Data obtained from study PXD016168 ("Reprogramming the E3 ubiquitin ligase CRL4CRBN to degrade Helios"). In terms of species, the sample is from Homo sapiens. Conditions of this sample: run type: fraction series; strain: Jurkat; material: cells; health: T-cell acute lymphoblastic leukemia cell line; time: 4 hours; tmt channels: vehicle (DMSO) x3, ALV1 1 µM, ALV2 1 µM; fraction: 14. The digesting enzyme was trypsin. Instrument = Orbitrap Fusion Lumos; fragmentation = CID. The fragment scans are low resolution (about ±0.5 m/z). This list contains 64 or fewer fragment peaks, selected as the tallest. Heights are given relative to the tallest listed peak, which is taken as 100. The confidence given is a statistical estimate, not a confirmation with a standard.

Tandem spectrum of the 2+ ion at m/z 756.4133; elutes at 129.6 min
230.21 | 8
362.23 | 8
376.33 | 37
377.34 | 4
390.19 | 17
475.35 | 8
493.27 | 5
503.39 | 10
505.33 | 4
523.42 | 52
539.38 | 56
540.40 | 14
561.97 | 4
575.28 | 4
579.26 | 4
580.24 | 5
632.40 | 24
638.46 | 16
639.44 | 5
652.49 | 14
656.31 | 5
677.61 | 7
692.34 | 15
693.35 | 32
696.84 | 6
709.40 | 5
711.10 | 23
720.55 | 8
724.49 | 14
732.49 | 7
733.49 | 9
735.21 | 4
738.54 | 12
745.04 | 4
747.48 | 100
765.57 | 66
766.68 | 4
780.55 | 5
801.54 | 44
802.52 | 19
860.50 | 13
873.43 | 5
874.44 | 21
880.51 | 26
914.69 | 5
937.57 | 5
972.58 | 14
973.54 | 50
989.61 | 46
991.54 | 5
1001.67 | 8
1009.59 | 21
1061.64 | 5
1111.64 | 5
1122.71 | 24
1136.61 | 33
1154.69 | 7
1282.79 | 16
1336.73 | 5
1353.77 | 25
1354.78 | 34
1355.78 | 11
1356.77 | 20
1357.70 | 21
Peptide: (tmt)-C(cam)LEDLEFK(tmt) (0.99)
Modified residues: a TMT 6/10/11-plex tag on the N-terminus, carbamidomethylation on C1 and a TMT 6/10/11-plex tag on K8 | Calculated monoisotopic mass: 1510.8107 Da | Error: +0.9 ppm | Explained intensity: 46% | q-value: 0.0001 | Observed mass: 1510.812 Da | Order not shown by the fragments: none
Peak annotations:
230.21 | 8 none
362.23 | 8 a1+
376.33 | 37 y1+
377.34 | 4 y1+ isotope
390.19 | 17 b1+
475.35 | 8 a2+
493.27 | 5 none
503.39 | 10 b2+
505.33 | 4 none
523.42 | 52 y2+
539.38 | 56 none
540.40 | 14 none
561.97 | 4 y7++
575.28 | 4 none
579.26 | 4 none
580.24 | 5 none
632.40 | 24 b3+
638.46 | 16 none
639.44 | 5 none
652.49 | 14 y3+
656.31 | 5 none
677.61 | 7 none
692.34 | 15 none
693.35 | 32 none
696.84 | 6 none
709.40 | 5 none
711.10 | 23 none
720.55 | 8 none
724.49 | 14 none
732.49 | 7 none
733.49 | 9 none
735.21 | 4 none
738.54 | 12 none
745.04 | 4 none
747.48 | 100 p-H2O++
765.57 | 66 y4+
766.68 | 4 y4+ isotope
780.55 | 5 none
801.54 | 44 none
802.52 | 19 none
860.50 | 13 b5+
873.43 | 5 none
874.44 | 21 none
880.51 | 26 y5+
914.69 | 5 none
937.57 | 5 none
972.58 | 14 none
973.54 | 50 none
989.61 | 46 b6+
991.54 | 5 y6-H2O+
1001.67 | 8 none
1009.59 | 21 y6+
1061.64 | 5 none
1111.64 | 5 none
1122.71 | 24 y7+
1136.61 | 33 b7+
1154.69 | 7 none
1282.79 | 16 none
1336.73 | 5 none
1353.77 | 25 none
1354.78 | 34 none
1355.78 | 11 none
1356.77 | 20 none
1357.70 | 21 none